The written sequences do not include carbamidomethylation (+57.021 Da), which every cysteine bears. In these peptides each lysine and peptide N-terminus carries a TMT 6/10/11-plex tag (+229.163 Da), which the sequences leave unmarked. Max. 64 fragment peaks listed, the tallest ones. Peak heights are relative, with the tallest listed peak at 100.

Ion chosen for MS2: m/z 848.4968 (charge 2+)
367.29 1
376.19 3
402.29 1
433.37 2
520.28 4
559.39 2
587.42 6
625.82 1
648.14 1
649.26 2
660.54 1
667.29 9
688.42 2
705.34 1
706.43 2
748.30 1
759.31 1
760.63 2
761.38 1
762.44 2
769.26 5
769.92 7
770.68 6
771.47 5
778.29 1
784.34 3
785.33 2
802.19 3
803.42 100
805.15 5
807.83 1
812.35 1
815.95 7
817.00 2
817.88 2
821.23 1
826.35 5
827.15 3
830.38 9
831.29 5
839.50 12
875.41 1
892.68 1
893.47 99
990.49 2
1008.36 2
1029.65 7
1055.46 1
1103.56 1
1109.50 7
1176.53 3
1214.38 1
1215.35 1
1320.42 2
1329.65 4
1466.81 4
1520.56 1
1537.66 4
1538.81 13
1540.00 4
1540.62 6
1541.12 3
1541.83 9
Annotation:
376.19 → y1
520.28 → y3
587.42 → b1
667.29 → y4
688.42 → b2
803.42 → b3
839.50 → parent-H2O^2+
893.47 → y6
1008.36 → y7
1029.65 → b5
1109.50 → y8
1176.53 → b6
Top hit: KTDPEFSGK
Posterior probability: 99%
Elemental formula: C68[13C]12H129N14[15N]3O22
Calculated mass: 1694.9812 Da
Explained intensity: 62%
Protein: G protein-regulated inducer of neurite outgrowth 1 (Gprin1, Q3UNH4)
Location: 246-254
Measured neutral mass: 1694.979 Da

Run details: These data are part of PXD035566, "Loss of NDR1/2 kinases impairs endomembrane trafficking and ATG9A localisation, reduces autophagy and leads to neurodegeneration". Source organism: Mus musculus. Digest: trypsin. Measured on Orbitrap Eclipse (CID). MS2 resolution: low (0.5 m/z tolerance).